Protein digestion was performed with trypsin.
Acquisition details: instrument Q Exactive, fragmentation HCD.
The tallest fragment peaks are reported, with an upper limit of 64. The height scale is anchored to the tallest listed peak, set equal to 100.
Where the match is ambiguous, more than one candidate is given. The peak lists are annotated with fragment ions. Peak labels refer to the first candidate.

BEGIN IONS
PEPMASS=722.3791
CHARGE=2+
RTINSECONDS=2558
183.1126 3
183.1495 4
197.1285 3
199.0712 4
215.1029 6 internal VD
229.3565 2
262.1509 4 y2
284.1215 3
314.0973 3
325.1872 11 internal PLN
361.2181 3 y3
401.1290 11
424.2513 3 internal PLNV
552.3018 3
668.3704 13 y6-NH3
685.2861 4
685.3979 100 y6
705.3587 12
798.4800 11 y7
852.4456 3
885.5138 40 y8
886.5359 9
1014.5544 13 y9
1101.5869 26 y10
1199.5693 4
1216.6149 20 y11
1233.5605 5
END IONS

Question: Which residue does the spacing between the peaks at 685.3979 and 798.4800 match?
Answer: Observed difference: 113.0821. Matching residue: leucine or isoleucine (L/I). Residue mass: 113.0841.

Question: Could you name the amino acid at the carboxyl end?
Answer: The residue is arginine (R).

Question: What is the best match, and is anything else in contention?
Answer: GAVDSESIPLNVSR (confidence 99%)

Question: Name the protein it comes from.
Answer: Heat shock protein (LMXM_32_2390, E9B478), residues 307 to 320.

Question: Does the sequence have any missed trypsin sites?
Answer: No missed sites.